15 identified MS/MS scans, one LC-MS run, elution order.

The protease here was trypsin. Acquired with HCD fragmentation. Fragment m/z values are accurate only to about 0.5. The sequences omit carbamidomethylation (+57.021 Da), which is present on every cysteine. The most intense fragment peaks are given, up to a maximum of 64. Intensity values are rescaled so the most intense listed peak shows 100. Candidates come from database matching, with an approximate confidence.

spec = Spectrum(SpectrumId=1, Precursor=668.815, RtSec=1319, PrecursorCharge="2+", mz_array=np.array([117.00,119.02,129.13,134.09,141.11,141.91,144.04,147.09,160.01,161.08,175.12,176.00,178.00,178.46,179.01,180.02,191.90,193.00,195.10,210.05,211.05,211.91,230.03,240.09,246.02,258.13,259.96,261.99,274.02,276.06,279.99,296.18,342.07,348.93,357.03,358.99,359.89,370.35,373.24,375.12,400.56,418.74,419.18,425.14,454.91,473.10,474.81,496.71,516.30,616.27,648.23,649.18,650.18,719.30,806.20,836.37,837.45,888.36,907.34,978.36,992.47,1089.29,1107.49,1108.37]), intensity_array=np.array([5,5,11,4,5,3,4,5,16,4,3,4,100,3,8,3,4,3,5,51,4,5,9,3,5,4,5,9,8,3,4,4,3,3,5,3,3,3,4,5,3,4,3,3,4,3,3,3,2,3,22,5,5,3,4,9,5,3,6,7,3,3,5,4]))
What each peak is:
- 147.09: y1 +K
- 719.30: y6
- 907.34: y8 +TS
- 978.36: y9 +A
- 1107.49: y10 +E
- 230.03: b2 +TQ
- 358.99: b3 +E
- 129.13: y1-H2O
- 342.07: b3-NH3
- 1108.37: y10 isotope
ID: TQEATSEDSQLK, 0.90
Modifications: none | Molecular formula: C53H89N15O25 | Theoretical neutral mass: 1335.6154 Da | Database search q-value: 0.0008 | Order not shown by the fragments: T1-Q2, T5-S6, E7-L11

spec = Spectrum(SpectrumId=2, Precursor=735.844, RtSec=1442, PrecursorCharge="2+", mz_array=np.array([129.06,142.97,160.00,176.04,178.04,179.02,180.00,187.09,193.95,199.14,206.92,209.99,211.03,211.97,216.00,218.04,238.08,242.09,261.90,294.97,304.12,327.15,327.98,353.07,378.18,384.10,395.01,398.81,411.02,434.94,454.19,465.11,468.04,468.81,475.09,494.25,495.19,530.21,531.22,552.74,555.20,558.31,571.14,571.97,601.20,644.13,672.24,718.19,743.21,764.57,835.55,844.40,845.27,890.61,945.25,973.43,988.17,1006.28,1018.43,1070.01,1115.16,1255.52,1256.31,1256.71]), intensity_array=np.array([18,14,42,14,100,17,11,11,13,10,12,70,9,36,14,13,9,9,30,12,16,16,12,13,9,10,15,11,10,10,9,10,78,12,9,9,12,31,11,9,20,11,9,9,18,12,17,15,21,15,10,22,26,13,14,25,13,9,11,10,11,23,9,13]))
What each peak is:
- 304.12: y2 +ER
- 530.21: y4 +PE
- 601.20: y5 +A
- 672.24: y6 +A
- 743.21: y7 +A
- 844.40: y8 +T
- 973.43: y9 +E
- 1255.52: y13
- 216.00: b2 +SQ
- 531.22: y4 isotope
ID: SQGGPAETAAAPEER, 0.90
Modifications: none | Molecular formula: C59H95N19O25 | Theoretical neutral mass: 1469.6746 Da | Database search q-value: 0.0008 | Order not shown by the fragments: S1-Q2, G3-A6, P12-E13, E14-R15

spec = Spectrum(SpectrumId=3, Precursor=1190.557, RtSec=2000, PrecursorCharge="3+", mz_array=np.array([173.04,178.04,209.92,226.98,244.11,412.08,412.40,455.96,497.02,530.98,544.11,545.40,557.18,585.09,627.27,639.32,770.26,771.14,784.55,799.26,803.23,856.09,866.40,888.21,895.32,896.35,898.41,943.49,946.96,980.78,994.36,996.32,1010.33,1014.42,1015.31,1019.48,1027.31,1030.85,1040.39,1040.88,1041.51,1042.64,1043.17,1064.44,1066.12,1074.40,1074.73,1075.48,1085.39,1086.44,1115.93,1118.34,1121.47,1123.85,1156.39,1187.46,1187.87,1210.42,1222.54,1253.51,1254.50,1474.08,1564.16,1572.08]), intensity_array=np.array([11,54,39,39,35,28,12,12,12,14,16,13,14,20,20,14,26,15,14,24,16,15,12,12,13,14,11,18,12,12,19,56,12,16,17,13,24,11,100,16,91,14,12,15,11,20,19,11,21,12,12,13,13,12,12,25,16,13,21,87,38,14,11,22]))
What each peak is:
- 244.11: y2 +PK
- 544.11: y6
- 799.26: y9 +PSA
- 943.49: y11 +SG
- 1014.42: y12 +A
- 1156.39: y14 +AA
- 1253.51: y15 +P
- 627.27: y15²⁺
- 856.09: y19²⁺
- 1074.40: y23²⁺
- 1187.46: y25²⁺ +PE
- 1572.08: y33²⁺
- 1123.85: y35³⁺ +PE
- 1030.85: b20²⁺
- 226.98: y2-NH3
- 173.04: a2
- 1040.39: a11
- 1085.39: y13 or b21-H2O²⁺
- 1254.50: y15 isotope
ID: AEPEPTEGAEGKPEPPKDAEQEPAAASGPSAGGDAPK, 0.90
Modifications: none | Molecular formula: C150H233N41O60 | Theoretical neutral mass: 3568.6441 Da | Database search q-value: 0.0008 | Order not shown by the fragments: A1-E2, P3-E4, P5-K12, P13-E14, P15-D18, A19-E20, Q21-E22, S27-G28, P29-A31, G32-A35, P36-K37

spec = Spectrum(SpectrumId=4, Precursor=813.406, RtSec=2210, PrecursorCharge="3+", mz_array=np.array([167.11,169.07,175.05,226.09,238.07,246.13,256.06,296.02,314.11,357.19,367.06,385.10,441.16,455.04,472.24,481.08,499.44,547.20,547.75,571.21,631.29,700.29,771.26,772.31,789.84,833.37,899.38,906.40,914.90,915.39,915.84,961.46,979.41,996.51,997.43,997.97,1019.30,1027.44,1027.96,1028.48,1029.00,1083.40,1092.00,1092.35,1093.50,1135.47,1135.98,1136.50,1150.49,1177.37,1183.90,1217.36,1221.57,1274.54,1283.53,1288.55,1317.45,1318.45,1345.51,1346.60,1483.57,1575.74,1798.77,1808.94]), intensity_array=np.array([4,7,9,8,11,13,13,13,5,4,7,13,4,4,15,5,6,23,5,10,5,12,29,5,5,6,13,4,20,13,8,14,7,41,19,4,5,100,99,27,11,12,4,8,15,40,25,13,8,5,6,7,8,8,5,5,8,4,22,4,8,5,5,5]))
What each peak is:
- 175.05: y1 +R
- 246.13: y2 +A
- 472.24: y4 +PE
- 571.21: y5 +V
- 700.29: y6 +E
- 771.26: y7 +A
- 899.38: y8 +Q
- 996.51: y9 +P
- 1093.50: y10 +P
- 547.20: y10²⁺
- 1150.49: y11 +G
- 1221.57: y12 +A
- 1575.74: y15 +PQE
- 914.90: y17²⁺ +PR
- 1027.44: y19²⁺ +PQ
- 1092.35: y20²⁺ +E
- 1135.47: y21²⁺ +S
- 1183.90: y22²⁺ +P
- 789.84: y22³⁺
- 169.07: b2 +AP
- 256.06: b3 +S
- 385.10: b4 +E
- 1288.55: b12
- 1345.51: b13 +G
- 238.07: b3-H2O
- 367.06: b4-H2O
- 1083.40: y20-NH3²⁺ or y20-H2O²⁺
- 772.31: y7 isotope
- 997.43: y9 isotope
- 1346.60: b13 isotope
ID: APSEPQPRPQEAGPPQAEVPEAR, 0.99
Modifications: none | Molecular formula: C104H164N32O36 | Theoretical neutral mass: 2437.1986 Da | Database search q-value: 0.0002 | Order not shown by the fragments: P5-Q6, P7-R8, P9-E11, P20-E21

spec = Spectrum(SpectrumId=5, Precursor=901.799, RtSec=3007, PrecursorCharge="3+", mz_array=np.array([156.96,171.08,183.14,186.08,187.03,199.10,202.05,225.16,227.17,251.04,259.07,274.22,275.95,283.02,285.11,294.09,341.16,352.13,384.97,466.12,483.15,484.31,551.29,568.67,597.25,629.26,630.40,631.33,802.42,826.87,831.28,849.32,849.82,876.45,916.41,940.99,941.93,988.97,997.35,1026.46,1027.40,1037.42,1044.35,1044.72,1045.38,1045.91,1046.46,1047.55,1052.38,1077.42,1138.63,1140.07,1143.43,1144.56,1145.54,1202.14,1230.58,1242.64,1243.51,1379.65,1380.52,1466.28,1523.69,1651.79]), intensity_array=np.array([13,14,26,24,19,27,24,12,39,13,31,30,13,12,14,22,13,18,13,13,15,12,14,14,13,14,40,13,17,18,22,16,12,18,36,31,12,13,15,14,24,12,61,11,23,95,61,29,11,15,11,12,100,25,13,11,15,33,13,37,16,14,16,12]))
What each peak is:
- 274.22: y2 +VR
- 202.05: y3²⁺ +E
- 259.07: y4²⁺ +L
- 630.40: y5 +N
- 802.42: y7 +GD
- 916.41: y8 +N
- 1044.35: y9 +Q
- 1143.43: y10 +V
- 1242.64: y11 +V
- 1379.65: y12 +H
- 1523.69: y14 +GS
- 1651.79: y16 +GA
- 551.29: y16³⁺
- 940.99: y18²⁺ +TQ
- 997.35: y19²⁺ +L
- 1045.91: y20²⁺ +P
- 1138.63: y22²⁺ +GQ
- 227.17: b2 +LL
- 1026.46: y9-H2O
- 1027.40: y9-NH3
- 199.10: a2
- 631.33: y5 isotope
- 1144.56: y10 isotope
- 1243.51: y11 isotope
- 1380.52: y12 isotope
ID: LLSNGQPLTQGAGSHVVQNGDNLEVR, 0.99
Modifications: none | Molecular formula: C113H187N37O40 | Theoretical neutral mass: 2702.3736 Da | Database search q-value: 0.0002 | Order not shown by the fragments: S3-N4, G5-Q6, T9-Q10, G11-A12, G13-S14, G20-D21, V25-R26

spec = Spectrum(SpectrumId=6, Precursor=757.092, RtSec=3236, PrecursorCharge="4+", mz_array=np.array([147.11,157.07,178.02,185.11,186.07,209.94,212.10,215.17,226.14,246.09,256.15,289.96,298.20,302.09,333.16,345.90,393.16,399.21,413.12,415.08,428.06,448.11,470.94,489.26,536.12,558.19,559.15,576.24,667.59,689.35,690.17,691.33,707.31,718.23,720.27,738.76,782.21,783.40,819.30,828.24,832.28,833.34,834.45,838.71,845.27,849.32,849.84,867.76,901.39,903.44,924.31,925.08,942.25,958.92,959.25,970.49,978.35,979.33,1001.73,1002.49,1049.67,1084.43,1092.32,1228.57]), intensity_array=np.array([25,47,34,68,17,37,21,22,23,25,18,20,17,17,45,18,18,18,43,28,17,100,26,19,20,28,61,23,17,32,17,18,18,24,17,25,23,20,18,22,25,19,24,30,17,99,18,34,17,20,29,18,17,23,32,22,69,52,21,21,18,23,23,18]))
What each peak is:
- 147.11: y1 +K
- 333.16: y3 +GE
- 448.11: y4 +D
- 576.24: y5 +Q
- 689.35: y6 +L
- 849.32: y7 +C
- 978.35: y8 +E
- 819.30: y14²⁺
- 185.11: b2 +LA
- 298.20: b3 +L
- 413.12: b4 +D
- 720.27: b7 +VAH
- 970.49: b9 +IH
- 1228.57: b11 +EE
- 867.76: b15²⁺
- 924.31: b16²⁺ +N
- 558.19: y5-H2O
- 832.28: y7-NH3
- 958.92: b17-H2O²⁺
- 157.07: a2
- 838.71: b14²⁺ or y21³⁺
- 690.17: y6 isotope
- 979.33: y8 isotope
ID: LALDVAHIHEECCQGNSLECLQDGEK, 0.99
Modifications: only the fixed ones | Molecular formula: C123H197N37O46S3 | Theoretical neutral mass: 3024.3376 Da | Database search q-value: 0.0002 | Order not shown by the fragments: L1-A2, V5-H7, I8-H9, C13-G15, S17-L18, G24-E25

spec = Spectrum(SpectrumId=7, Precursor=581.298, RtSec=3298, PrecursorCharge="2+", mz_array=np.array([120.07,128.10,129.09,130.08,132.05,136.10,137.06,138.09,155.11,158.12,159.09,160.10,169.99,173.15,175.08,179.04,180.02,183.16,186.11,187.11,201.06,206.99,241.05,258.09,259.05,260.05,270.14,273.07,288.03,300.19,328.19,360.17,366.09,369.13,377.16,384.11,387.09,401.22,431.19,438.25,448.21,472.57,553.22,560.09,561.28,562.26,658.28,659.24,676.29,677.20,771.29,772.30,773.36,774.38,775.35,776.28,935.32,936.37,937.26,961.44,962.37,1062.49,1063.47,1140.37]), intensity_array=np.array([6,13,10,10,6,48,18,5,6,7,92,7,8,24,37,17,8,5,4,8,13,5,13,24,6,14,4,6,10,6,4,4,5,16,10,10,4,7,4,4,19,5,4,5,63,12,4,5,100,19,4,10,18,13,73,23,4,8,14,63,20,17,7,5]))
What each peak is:
- 175.08: y1 +R
- 377.16: y3 +SD
- 448.21: y4 +A
- 561.28: y5 +L
- 676.29: y6 +D
- 775.35: y7 +V
- 961.44: y8 +W
- 1062.49: y9 +T
- 201.06: b2 +VT
- 387.09: b3 +W
- 158.12: y1-NH3
- 273.07: y2-NH3
- 360.17: y3-NH3
- 431.19: y4-NH3
- 658.28: y6-H2O
- 659.24: y6-NH3
- 183.16: b2-H2O
- 369.13: b3-H2O
- 173.15: a2
- 159.09: Imm-W
- 562.26: y5 isotope
- 677.20: y6 isotope
- 776.28: y7 isotope
- 962.37: y8 isotope
- 1063.47: y9 isotope
ID: VTWVDLASDR, 0.99
Modifications: none | Molecular formula: C51H80N14O17 | Theoretical neutral mass: 1160.5826 Da | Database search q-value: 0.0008 | Order not shown by the fragments: S8-D9

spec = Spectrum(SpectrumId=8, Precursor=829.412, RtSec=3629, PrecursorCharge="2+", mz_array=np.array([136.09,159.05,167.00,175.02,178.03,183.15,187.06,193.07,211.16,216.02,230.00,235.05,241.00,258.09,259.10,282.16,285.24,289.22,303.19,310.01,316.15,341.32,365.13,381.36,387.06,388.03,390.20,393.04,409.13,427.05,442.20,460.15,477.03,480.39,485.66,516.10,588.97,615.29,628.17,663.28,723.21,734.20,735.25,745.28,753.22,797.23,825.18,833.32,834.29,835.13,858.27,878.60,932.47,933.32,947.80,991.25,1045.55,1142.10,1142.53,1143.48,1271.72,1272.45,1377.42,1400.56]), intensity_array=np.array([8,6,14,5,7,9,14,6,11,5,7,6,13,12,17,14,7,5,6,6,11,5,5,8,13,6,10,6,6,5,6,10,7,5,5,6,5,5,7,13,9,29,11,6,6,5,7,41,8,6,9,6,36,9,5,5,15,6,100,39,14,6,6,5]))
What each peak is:
- 175.02: y1 +R
- 289.22: y2 +N
- 390.20: y3 +T
- 663.28: y5 +WS
- 734.20: y6 +A
- 833.32: y7 +V
- 932.47: y8 +V
- 1045.55: y9 +L
- 1142.53: y10 +P
- 1271.72: y11 +E
- 1400.56: y12 +E
- 258.09: b3 +AGE
- 387.06: b4 +E
- 516.10: b5 +E
- 460.15: y4-NH3
- 230.00: a3
- 159.05: Imm-W
- 735.25: y6 isotope
- 834.29: y7 isotope
- 933.32: y8 isotope
- 1143.48: y10 isotope
ID: AGEEEPLVVAWSTNR, 0.99
Modifications: none | Molecular formula: C72H112N20O25 | Theoretical neutral mass: 1656.8107 Da | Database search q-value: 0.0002 | Order not shown by the fragments: A1-E3, W11-S12

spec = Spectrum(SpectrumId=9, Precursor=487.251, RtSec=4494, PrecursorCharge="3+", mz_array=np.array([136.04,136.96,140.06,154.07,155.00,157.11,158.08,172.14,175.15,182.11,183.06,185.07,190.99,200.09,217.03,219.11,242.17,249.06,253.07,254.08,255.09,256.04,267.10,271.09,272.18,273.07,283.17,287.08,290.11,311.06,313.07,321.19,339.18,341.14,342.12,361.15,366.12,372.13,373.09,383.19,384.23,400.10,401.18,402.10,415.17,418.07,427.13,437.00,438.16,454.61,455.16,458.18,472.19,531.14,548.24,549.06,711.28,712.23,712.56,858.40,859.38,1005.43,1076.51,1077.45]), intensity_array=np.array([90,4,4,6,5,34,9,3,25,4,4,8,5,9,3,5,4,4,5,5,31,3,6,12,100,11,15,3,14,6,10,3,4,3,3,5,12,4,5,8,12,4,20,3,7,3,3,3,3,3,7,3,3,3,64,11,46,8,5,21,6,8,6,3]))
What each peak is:
- 175.15: y1 +R
- 272.18: y2 +P
- 401.18: y3 +E
- 548.24: y4 +F
- 711.28: y5 +Y
- 858.40: y6 +F
- 1005.43: y7 +F
- 1076.51: y8 +A
- 185.07: b2 +AI
- 313.07: b3 +Q
- 384.23: b4 +A
- 455.16: b5 +A
- 254.08: y2-H2O
- 255.09: y2-NH3
- 383.19: y3-H2O
- 438.16: b5-NH3
- 157.11: a2 or y1-H2O
- 366.12: b7-H2O²⁺ or b4-H2O
- 136.04: Imm-Y
- 402.10: y3 isotope
- 549.06: y4 isotope
- 712.23: y5 isotope
- 859.38: y6 isotope
- 1077.45: y8 isotope
ID: AIQAAFFYFEPR, 0.99
Modifications: none | Molecular formula: C72H98N16O17 | Theoretical neutral mass: 1458.7296 Da | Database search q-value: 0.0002 | Order not shown by the fragments: A1-I2

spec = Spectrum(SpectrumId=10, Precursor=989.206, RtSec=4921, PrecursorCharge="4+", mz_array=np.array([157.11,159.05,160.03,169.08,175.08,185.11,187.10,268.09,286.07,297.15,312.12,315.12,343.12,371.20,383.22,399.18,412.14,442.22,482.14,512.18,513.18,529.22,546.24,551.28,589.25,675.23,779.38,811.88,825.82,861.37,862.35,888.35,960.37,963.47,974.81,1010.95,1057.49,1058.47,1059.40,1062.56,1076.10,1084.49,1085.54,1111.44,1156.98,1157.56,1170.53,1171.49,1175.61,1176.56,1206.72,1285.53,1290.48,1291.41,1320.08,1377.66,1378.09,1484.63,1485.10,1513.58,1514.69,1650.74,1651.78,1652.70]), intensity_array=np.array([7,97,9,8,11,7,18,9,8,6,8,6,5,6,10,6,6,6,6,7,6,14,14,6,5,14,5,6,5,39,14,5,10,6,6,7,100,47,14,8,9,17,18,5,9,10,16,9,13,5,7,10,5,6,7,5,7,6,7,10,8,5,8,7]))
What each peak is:
- 175.08: y1 +R
- 312.12: y2 +H
- 383.22: y3 +A
- 546.24: y4 +Y
- 675.23: y5 +E
- 861.37: y6 +W
- 960.37: y7 +V
- 1057.49: y8 +P
- 1170.53: y9 +L
- 1285.53: y10 +D
- 1513.58: y13 +GGN
- 1175.61: y21²⁺
- 315.12: b3 +GAW
- 412.14: b4 +P
- 1156.98: b22²⁺
- 297.15: b3-H2O
- 529.22: y4-NH3 or y8²⁺
- 159.05: Imm-W
- 862.35: y6 isotope
- 1058.47: y8 isotope
- 1171.49: y9 isotope
- 1514.69: y13 isotope
ID: GAWPSTLLSVQHVIDCGDAGSCEGGNDLPVWEYAHR, 0.90
Modifications: only the fixed ones | Molecular formula: C171H253N49O56S2 | Theoretical neutral mass: 3952.7897 Da | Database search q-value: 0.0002 | Order not shown by the fragments: G1-W3, S5-D15, C16-C22, G24-N26

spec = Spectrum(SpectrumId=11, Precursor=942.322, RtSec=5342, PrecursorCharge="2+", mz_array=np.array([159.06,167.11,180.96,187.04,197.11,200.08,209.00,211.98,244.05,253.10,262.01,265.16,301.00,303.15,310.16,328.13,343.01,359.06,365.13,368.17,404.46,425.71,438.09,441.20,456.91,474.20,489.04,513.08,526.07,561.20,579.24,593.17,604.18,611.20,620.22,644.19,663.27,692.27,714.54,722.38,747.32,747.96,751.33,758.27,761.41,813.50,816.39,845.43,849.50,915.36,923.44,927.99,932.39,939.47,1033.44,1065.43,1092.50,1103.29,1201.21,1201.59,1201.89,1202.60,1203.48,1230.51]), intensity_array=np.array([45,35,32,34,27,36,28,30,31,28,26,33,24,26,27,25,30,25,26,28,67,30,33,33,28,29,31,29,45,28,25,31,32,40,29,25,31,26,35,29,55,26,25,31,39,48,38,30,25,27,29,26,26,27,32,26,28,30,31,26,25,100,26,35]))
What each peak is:
- 262.01: y2 +DK
- 561.20: y10²⁺
- 244.05: b3 +GDA
- 644.19: y6-H2O
- 620.22: a6
ID: GDACDEDDDNDGVEDDK, 0.90
Modifications: only the fixed ones | Molecular formula: C69H102N20O40S | Theoretical neutral mass: 1882.6283 Da | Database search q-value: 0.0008 | Order not shown by the fragments: G1-A3, C4-D7, D8-D15, D16-K17

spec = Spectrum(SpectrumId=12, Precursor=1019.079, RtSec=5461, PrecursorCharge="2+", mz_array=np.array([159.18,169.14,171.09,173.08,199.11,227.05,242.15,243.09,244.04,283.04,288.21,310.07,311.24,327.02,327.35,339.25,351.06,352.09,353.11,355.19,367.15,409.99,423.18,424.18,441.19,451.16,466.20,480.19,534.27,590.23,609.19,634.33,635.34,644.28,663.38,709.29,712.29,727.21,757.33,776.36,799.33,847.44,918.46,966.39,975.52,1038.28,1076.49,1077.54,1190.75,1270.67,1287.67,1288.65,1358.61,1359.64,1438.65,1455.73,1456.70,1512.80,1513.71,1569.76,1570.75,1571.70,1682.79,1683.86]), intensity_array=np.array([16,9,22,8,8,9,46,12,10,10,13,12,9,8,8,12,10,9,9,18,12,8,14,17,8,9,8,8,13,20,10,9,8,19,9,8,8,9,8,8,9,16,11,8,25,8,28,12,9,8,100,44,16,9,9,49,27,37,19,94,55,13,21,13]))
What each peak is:
- 288.21: y2 +LR
- 534.27: y4 +FV
- 663.38: y5 +E
- 776.36: y6 +L
- 918.46: y8 +AA
- 975.52: y9 +G
- 1076.49: y10 +T
- 1287.67: y12 +PN
- 644.28: y12²⁺
- 1358.61: y13 +A
- 1455.73: y14 +P
- 1512.80: y15 +G
- 757.33: y15²⁺
- 1569.76: y16 +G
- 1682.79: y17 +L
- 171.09: b2 +GL
- 242.15: b3 +A
- 355.19: b4 +L
- 1270.67: y12-NH3
- 327.35: a4
- 847.44: y7 or b10
- 1077.54: y10 isotope
- 1288.65: y12 isotope
- 1359.64: y13 isotope
- 1456.70: y14 isotope
- 1513.71: y15 isotope
- 1570.75: y16 isotope
- 1683.86: y17 isotope
ID: GLALLGGPAPNTGAALEFVLR, 0.99
Modifications: none | Molecular formula: C93H153N25O26 | Theoretical neutral mass: 2036.1419 Da | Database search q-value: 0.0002 | Order not shown by the fragments: G1-L2, P10-N11, F18-V19, L20-R21

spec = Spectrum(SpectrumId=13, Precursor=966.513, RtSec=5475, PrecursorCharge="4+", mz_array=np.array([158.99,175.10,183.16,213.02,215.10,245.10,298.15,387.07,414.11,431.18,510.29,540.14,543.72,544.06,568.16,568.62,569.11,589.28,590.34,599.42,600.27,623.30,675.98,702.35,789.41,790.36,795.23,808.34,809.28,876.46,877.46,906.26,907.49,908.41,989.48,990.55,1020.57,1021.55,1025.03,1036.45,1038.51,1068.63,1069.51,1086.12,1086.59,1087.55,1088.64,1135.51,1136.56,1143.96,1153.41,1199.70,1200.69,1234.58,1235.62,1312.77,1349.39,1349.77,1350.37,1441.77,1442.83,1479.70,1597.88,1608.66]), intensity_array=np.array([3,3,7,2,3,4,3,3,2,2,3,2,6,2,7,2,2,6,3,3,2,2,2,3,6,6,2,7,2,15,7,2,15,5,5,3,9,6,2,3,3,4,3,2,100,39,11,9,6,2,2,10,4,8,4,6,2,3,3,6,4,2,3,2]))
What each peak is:
- 175.10: y1 +R
- 589.28: y5
- 702.35: y6 +L
- 789.41: y7 +S
- 876.46: y8 +S
- 989.48: y9 +L
- 1086.59: y10 +P
- 543.72: y10²⁺
- 1199.70: y11 +I
- 1312.77: y12 +I
- 1441.77: y13 +E
- 1597.88: y15 +GV
- 414.11: b4
- 808.34: b8
- 907.49: b9 +V
- 1020.57: b10 +L
- 1135.51: b11 +D
- 1234.58: b12 +V
- 1349.77: b13 +D
- 1068.63: y10-H2O
- 298.15: b3-NH3
- 158.99: a2
- 590.34: y5 isotope
- 809.28: b8 isotope
- 877.46: y8 isotope
- 908.41: b9 isotope
- 990.55: y9 isotope
- 1021.55: b10 isotope
- 1087.55: y10 isotope
- 1136.56: b11 isotope
- 1200.69: y11 isotope
- 1235.62: b12 isotope
- 1442.83: y13 isotope
ID: VSQVVHSAVLDVDEEGTEGAAATGVEIIPLSSLTTIVR, 0.99
Modifications: none | Molecular formula: C167H280N44O60 | Theoretical neutral mass: 3862.0211 Da | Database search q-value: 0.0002 | Order not shown by the fragments: V1-V4, V5-A8, E14-T23, G24-V25, T34-V37

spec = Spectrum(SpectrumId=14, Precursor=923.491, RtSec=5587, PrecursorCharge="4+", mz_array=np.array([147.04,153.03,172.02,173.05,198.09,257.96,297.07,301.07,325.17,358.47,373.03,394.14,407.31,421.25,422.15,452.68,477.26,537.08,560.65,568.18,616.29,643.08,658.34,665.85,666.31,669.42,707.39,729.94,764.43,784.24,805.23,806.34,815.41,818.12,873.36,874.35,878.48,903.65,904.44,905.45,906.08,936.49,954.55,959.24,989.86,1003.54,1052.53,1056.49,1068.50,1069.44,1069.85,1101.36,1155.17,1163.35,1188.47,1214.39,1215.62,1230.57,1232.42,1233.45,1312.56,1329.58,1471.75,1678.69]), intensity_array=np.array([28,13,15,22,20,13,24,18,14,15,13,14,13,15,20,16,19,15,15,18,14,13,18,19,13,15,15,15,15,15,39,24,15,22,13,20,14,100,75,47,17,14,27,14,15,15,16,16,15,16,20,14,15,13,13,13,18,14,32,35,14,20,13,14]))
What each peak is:
- 147.04: y1 +K
- 373.03: y3 +IL
- 903.65: y8
- 1230.57: y22²⁺
- 301.07: b2 +HY
- 805.23: b7
- 1232.42: b11
- 1329.58: b12 +P
- 1101.36: b10-H2O
- 1312.56: b12-NH3
- 452.68: b8²⁺ or y8²⁺
ID: HYVSCSAVNTLPPIIFTINGVNYQVPAQAYILK, 0.90
Modifications: only the fixed ones | Molecular formula: C171H264N42O47S | Theoretical neutral mass: 3689.9280 Da | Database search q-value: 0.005 | Order not shown by the fragments: H1-Y2, V3-A7, V8-L11, P13-V25, P26-Y30

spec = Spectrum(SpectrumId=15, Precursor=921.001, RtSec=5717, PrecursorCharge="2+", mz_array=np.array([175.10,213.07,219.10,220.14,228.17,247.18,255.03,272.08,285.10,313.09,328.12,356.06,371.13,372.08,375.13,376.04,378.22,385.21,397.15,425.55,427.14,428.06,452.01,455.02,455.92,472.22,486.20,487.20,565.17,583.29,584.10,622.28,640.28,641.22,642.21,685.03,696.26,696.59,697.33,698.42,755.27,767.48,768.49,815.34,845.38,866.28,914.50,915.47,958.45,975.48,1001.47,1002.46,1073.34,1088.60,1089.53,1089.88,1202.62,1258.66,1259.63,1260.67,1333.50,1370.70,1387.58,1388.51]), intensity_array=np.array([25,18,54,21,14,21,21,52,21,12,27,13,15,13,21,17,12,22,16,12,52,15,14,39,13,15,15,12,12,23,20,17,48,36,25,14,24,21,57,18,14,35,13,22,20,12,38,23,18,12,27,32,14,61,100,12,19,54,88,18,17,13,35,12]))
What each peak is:
- 175.10: y1 +R
- 272.08: y2 +P
- 385.21: y3 +L
- 486.20: y4 +T
- 696.26: y6 +PI
- 767.48: y7 +A
- 914.50: y8 +F
- 1001.47: y9 +S
- 1088.60: y10 +S
- 1258.66: y12 +GL
- 356.06: b3 +[Gln->pyro-Glu]-QPF
- 455.02: b4 +V
- 583.29: b5 +Q
- 640.28: b6 +G
- 255.03: y2-NH3
- 565.17: b5-H2O
- 622.28: b6-H2O
- 328.12: a3
- 427.14: a4
- 455.92: b4 isotope
- 768.49: y7 isotope
- 915.47: y8 isotope
ID: [Gln->pyro-Glu]-QPFVQGLSSFAPITLPR, 0.99
Modifications: cyclisation to pyroglutamate on the N-terminus | Molecular formula: C87H133N21O23 | Theoretical neutral mass: 1839.9883 Da | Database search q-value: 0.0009 | Order not shown by the fragments: Q1-F3, P12-I13